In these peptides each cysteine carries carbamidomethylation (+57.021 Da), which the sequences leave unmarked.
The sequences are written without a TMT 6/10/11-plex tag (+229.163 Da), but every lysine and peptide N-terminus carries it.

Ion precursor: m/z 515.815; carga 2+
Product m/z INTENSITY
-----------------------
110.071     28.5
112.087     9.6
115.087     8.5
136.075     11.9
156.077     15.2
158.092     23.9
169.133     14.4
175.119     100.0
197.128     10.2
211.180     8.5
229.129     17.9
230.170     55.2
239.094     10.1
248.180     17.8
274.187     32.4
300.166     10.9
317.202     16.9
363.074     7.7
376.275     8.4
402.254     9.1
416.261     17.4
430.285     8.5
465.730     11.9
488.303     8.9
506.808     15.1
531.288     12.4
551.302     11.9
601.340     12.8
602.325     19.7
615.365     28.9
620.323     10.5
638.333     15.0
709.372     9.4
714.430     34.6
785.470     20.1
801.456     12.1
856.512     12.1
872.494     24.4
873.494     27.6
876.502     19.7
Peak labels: 175.119 -> y1 +R | 416.261 -> y4 +VAA | 601.340 -> y7 +GGA | 317.202 -> b1 +S | 430.285 -> b2 +L | 615.365 -> b5 +GGA | 714.430 -> b6 +V | 785.470 -> b7 +A | 856.512 -> b8 +A | 158.092 -> y1-17 | 229.129 -> y2-17 | 300.166 -> y3-17 | 506.808 -> p-18^2 | 112.087 -> immonium R-17 | 230.170 -> intact tag
Call: SLGGAVAAR, 0.99
Modifications: only the fixed ones | Cleavages seen: 6 of 8

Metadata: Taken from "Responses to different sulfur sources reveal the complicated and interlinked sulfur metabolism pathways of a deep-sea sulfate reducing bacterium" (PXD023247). Sample organism: Oceanidesulfovibrio marinus. The sample: run type: fraction series; strain: CS1; material: cells. Proteins were subjected to digestion with trypsin. MS instrument: Q Exactive Plus | fragmentation: HCD.